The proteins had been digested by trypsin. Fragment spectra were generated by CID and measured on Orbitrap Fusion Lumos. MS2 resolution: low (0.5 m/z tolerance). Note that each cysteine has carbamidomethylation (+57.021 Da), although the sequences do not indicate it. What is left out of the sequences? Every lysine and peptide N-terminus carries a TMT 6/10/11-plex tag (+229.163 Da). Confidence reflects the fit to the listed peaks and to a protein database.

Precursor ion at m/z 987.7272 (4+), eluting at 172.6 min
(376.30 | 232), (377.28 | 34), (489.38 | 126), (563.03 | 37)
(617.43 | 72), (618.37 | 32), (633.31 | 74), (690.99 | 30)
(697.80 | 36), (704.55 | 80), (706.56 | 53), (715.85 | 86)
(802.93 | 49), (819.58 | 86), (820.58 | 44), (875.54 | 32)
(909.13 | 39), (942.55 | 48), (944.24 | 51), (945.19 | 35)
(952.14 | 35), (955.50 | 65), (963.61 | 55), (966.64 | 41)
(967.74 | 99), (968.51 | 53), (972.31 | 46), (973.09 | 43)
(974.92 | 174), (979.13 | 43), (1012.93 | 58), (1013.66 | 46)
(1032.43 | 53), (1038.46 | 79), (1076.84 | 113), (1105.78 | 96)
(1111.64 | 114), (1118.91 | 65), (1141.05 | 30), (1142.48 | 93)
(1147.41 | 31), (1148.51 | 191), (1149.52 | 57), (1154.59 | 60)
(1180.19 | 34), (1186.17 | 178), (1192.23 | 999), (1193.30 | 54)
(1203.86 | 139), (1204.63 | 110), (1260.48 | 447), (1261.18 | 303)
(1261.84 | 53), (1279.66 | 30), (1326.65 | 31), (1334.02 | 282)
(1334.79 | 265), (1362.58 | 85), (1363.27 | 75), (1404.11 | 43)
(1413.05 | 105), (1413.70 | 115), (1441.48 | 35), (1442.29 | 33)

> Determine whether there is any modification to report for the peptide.
Yes, list oxidation on M27.

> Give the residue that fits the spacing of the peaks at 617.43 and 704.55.
Observed difference: 87.12. Matching residue: serine (S). Residue mass: 87.03.

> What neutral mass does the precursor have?
By the relation M = (m/z − 1.00728) × 4, M is 3946.880 Da.

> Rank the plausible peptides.
VTDETSGCSLTCAQFHPDGLIFGTGTM(ox)DSQIK (confidence 99%)

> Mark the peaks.
376.30 is y1 | 377.28 is y1 isotope | 489.38 is y2 | 563.03 is y8++ | 617.43 is y3 | 618.37 is y3 isotope | 704.55 is y4 | 715.85 is y11++ | 819.58 is y5 | 820.58 is y5 isotope | 966.64 is y6 | 1148.51 is b9-H2O | 1149.52 is b9-H2O isotope | 1203.86 is b20++ | 1260.48 is b21++ | 1279.66 is b10 | 1334.02 is b22++ | 1362.58 is b23++ or b11-H2O | 1413.05 is b24++ | 1441.48 is b25++

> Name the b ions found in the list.
b10, b20, b21, b22, b24 and b25.

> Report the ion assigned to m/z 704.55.
m/z 704.55 represents y4, namely the last 4 residues (SQIK), charge 1+.